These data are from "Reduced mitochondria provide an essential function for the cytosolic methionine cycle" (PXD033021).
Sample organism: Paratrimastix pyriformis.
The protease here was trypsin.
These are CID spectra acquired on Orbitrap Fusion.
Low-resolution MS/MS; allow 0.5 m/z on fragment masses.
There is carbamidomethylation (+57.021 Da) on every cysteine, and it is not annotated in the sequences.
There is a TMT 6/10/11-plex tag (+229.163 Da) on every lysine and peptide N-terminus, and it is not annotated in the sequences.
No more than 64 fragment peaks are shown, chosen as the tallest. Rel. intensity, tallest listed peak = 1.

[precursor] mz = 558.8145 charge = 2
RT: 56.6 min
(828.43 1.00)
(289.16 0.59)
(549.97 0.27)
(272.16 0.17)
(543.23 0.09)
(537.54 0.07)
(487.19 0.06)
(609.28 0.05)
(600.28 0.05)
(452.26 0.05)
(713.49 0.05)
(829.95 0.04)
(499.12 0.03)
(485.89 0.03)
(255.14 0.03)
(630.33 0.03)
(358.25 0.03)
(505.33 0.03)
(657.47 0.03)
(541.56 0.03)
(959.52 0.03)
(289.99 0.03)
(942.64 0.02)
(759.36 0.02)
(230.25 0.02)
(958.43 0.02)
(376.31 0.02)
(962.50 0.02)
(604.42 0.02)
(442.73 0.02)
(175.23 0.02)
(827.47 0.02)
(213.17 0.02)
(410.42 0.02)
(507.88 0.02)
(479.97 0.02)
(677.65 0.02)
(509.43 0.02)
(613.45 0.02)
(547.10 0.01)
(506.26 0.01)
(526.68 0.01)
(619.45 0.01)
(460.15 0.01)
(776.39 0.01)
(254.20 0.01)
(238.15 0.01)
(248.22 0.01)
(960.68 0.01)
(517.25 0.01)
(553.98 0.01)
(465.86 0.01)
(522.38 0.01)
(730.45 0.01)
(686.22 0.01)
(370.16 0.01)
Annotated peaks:
289.16: y2
630.33: y5
759.36: y6
358.25: b1
487.19: b2
600.28: b3
713.49: b4
828.43: b5
942.64: b6
272.16: y2-NH3
499.12: y4-H2O
549.97: p-H2O++
Top hit: QEILDNR [99%]
Formula: C44[13C]4H82N13[15N]O16; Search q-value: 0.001; From protein: UDP-glycosyltransferase TURAN (PAPYR_6104, A0ABQ8ULF1); Taxon: Paratrimastix pyriformis